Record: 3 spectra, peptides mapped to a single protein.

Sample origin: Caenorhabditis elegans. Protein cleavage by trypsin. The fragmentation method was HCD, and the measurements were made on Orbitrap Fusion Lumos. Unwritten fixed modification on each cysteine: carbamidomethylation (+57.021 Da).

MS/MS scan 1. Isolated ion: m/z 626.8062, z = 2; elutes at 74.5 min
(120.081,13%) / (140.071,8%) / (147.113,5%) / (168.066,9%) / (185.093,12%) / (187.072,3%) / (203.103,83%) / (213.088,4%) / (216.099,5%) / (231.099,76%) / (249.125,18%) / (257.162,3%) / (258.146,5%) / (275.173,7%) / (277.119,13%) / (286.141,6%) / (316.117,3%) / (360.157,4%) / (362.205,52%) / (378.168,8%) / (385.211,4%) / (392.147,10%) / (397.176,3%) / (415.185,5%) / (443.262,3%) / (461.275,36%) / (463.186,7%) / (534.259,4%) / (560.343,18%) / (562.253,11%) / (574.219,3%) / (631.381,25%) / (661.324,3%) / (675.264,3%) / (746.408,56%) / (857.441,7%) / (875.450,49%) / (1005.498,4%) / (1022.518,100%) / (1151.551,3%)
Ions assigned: {"147.113": "y1+ +K", "275.173": "y2+ +Q", "362.205": "y3+ +S", "461.275": "y4+ +V", "560.343": "y5+ +V", "631.381": "y6+ +A", "746.408": "y7+ +D", "875.450": "y8+ +E", "1022.518": "y9+ +F", "231.099": "b2+ +TE", "378.168": "b3+ +F", "257.162": "y2-H2O+", "258.146": "y2-NH3+", "443.262": "y4-H2O+", "857.441": "y8-H2O+", "1005.498": "y9-NH3+", "213.088": "b2-H2O+", "360.157": "b3-H2O+", "675.264": "b6-H2O+", "203.103": "a2+", "187.072": "internal DA", "216.099": "internal SQ", "249.125": "internal EF-CO", "277.119": "internal EF", "286.141": "internal DAV", "316.117": "internal EDA", "385.211": "internal DAVV", "392.147": "internal FED", "415.185": "internal EDAV", "463.186": "internal FEDA", "120.081": "imm. F"}
Best hit: TEFEDAVVSQK
Probability correct: 0.99

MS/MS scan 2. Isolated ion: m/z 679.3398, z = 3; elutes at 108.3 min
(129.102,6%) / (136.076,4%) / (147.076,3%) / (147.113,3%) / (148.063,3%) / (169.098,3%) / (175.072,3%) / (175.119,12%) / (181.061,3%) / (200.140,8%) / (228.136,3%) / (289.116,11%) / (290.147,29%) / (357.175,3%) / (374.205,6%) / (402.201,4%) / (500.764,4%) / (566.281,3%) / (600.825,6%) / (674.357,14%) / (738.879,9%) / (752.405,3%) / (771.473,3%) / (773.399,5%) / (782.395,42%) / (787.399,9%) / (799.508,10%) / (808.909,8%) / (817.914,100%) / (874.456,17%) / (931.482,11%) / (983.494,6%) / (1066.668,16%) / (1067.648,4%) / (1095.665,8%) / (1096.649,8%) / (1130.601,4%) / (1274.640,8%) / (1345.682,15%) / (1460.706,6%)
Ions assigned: {"175.119": "y1+ +R", "290.147": "y2+ +D", "787.399": "y7+", "500.764": "y9++ +GR", "600.825": "y11++ +SI", "674.357": "y12++ +F", "738.879": "y13++ +E", "782.395": "y14++ +S", "817.914": "y15++ +A", "874.456": "y16++ +I", "931.482": "y17++ +N", "175.072": "b2+ +SS", "289.116": "b3+ +N", "402.201": "b4+ +I", "983.494": "y9-NH3+", "808.909": "y15-H2O++", "147.076": "a2+", "374.205": "a4+", "169.098": "internal PA", "200.140": "internal NI-CO", "228.136": "internal NI"}
Best hit: SSNIASEFSIGRPATIDDR
Probability correct: 0.99

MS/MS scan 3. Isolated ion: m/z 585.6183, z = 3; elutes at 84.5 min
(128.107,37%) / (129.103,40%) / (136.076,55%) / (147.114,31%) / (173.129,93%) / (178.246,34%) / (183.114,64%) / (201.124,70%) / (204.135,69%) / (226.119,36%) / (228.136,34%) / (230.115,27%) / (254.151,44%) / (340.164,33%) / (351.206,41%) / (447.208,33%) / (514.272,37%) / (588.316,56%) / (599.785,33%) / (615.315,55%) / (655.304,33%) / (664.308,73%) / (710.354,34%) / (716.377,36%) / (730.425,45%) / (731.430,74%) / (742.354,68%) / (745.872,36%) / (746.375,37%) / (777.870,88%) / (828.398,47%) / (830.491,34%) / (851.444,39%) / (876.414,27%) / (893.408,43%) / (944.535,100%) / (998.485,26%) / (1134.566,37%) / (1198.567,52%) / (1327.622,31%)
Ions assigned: {"147.114": "y1+ +K", "204.135": "y2+ +G", "351.206": "y3+ +F", "514.272": "y4+ +Y", "615.315": "y5+ +T", "851.444": "y7+ +HV", "998.485": "y8+ +M(ox)", "1198.567": "y10+ +AE", "599.785": "y10++", "1327.622": "y11+ +E", "664.308": "y11++", "742.354": "y13++ +GV", "777.870": "y14++ +A", "828.398": "y15++ +T", "201.124": "b2+ +VT", "129.103": "y1-H2O+", "1134.566": "y10-CH4SO+", "655.304": "y11-H2O++", "710.354": "y13-CH4SO++", "745.872": "y14-CH4SO++", "183.114": "b2-H2O+", "254.151": "b3-H2O+", "173.129": "a2+", "228.136": "internal AGV", "230.115": "internal TAG", "136.076": "imm. Y", "746.375": "y14-CH4SO++ isotope"}
Best hit: VTAGVEAEM(ox)HVTYFGK
Probability correct: 0.99

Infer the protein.
Protein F37C4.5 (F37C4.5, O44400).

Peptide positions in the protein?
VTAGVEAEMHVTYFGK (233-248), SSNIASEFSIGRPATIDDR (337-355), TEFEDAVVSQK (415-425).

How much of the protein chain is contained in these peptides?
Coverage by residue: 46 of 556 (8%).